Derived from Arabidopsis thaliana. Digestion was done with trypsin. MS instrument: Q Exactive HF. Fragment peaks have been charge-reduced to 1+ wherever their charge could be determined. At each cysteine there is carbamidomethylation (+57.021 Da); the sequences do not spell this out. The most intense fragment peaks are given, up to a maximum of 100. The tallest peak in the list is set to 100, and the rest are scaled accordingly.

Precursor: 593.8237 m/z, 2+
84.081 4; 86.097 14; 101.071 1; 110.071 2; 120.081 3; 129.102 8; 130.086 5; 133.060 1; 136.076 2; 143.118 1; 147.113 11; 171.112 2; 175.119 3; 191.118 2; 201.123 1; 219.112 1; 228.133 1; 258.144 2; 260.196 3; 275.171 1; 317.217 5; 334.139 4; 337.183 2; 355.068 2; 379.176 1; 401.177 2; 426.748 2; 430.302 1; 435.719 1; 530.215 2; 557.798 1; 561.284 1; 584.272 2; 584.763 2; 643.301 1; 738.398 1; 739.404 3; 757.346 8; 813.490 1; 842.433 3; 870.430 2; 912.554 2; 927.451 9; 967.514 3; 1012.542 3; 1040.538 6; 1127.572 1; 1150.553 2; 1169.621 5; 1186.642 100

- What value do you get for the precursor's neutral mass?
  Neutral mass = 2 × (m/z − 1.00728) = 1185.633 Da.

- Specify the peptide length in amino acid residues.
  A total of 10 residues.

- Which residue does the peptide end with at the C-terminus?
  Lysine, written K.

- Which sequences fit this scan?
  REDELNIGLK - 99%

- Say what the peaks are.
  147.113 y1 | 260.196 y2 | 317.217 y3 | 430.302 y4 | 401.177 b3 | 530.215 b4 | 643.301 b5 | 757.346 b6 | 379.176 b6²⁺ | 870.430 b7 | 435.719 b7²⁺ | 927.451 b8 | 1040.538 b9 | 129.102 y1-H2O | 130.086 y1-NH3 | 842.433 a7 | 1012.542 a9 | 1186.642 precursor | 84.081 imm K-NH3 | 86.097 imm L/I

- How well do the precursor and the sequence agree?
  Since the calculated m/z is 593.8250, the error works out to -2.1 ppm.